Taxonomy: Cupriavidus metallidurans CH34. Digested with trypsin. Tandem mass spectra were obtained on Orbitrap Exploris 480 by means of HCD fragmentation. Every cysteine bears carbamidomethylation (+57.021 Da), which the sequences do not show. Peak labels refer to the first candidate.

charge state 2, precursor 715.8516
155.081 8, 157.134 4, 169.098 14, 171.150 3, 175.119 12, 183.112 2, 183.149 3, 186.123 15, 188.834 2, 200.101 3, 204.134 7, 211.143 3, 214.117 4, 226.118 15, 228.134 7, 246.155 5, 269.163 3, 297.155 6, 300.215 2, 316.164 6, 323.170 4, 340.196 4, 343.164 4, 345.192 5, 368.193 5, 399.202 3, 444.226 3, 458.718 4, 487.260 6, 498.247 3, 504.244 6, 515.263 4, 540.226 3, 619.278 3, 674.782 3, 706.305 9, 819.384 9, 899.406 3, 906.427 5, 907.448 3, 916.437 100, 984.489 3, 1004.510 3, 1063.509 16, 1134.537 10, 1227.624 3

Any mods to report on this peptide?
Modifications to report: none.

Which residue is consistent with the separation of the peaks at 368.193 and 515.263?
Taking the difference yields 147.070, in agreement with phenylalanine (F), residue mass 147.068.

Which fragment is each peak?
- y8+, 916.437
- y9+, 1063.509
- int. AGP, 226.118
- int. PA, 169.098
- y1+, 175.119
- y10+, 1134.537
- y6+, 706.305
- y7+, 819.384
- int. GP, 155.081
- b4+, 297.155
- int. PAF, 316.164
- y4+, 504.244
- y2+, 246.155
- b5+, 368.193
- a5+, 340.196
- b6+, 515.263
- y8++, 458.718
- b3+, 200.101
- y8-NH3+, 899.406
- int. PI-CO, 183.149
- y5+, 619.278
- int. PI, 211.143
- a4+, 269.163

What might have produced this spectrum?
{"AAGPAFPISDEEAR": 0.99}